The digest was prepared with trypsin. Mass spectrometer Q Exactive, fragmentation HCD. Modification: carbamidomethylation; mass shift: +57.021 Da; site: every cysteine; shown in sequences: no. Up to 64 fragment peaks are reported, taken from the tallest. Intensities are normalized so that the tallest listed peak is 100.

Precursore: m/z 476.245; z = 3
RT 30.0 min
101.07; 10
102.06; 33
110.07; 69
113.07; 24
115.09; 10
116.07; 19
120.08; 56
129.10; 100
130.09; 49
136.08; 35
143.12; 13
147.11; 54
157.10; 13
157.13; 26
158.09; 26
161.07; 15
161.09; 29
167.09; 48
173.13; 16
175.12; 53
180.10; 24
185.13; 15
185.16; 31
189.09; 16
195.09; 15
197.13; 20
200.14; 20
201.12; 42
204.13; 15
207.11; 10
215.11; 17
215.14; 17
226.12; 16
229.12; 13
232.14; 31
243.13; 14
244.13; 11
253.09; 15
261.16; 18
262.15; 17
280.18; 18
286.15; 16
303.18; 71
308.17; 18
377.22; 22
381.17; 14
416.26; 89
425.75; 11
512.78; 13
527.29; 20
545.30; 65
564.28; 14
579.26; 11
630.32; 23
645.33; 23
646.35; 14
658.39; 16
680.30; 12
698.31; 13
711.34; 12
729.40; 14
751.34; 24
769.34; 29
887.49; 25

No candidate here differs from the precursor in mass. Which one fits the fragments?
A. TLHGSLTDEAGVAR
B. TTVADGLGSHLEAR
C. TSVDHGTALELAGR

C, namely TSVDHGTALELAGR. The b and y ions that match come to 2 for A, 1 for B and 11 for C.

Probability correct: 0.90
Interpreted peaks: immonium E at 102.06 | immonium H at 110.07 | y1-NH3 at 158.09 | a2 at 161.09 | y1 at 175.12 | b2 at 189.09 | y2-NH3 at 215.11 | y2 at 232.14 | y3-NH3 at 286.15 | y3 at 303.18 | y4 at 416.26 | y10²⁺ at 512.78 | y5-H2O at 527.29 | y5 at 545.30 | y6 at 658.39 | b7-H2O at 680.30 | b7 at 698.31 | b8-H2O at 751.34 | b8 at 769.34 | y9 at 887.49